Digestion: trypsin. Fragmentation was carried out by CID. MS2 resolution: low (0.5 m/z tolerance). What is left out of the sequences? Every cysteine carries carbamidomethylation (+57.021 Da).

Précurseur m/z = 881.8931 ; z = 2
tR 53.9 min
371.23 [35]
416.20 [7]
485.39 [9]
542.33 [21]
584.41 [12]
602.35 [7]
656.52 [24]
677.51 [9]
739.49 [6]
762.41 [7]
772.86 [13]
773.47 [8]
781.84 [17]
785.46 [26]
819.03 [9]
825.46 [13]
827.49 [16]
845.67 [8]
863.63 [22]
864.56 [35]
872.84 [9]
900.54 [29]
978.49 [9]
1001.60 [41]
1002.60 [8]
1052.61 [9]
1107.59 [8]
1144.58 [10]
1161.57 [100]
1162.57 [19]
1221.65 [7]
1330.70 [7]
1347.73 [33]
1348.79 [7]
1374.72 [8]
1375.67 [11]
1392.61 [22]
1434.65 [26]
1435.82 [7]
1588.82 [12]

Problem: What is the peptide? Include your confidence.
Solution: LSQSWCTDENGNPVR, probability 99%

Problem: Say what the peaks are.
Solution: [(1161.57, "y10"), (1001.60, "y9"), (371.23, "y3"), (1347.73, "y11"), (900.54, "y8"), (1434.65, "y12"), (785.46, "y7"), (656.52, "y6"), (863.63, "b7"), (1392.61, "b12"), (542.33, "y5"), (1162.57, "y10 13C"), (781.84, "y13++"), (825.46, "y14++"), (584.41, "b5-H2O"), (1588.82, "b14"), (1375.67, "b12-NH3"), (1144.58, "y10-NH3"), (485.39, "y4"), (978.49, "b8"), (872.84, "prec-H2O++"), (1374.72, "b12-H2O"), (1002.60, "y9 13C"), (1107.59, "b9"), (602.35, "b5"), (1348.79, "y11 13C"), (1435.82, "y12 13C"), (762.41, "b6"), (1330.70, "y11-NH3"), (1221.65, "b10"), (416.20, "b4")]

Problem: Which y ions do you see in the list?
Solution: y3, y4, y5, y6, y7, y8, y9, y10, y11, y12, y13 and y14.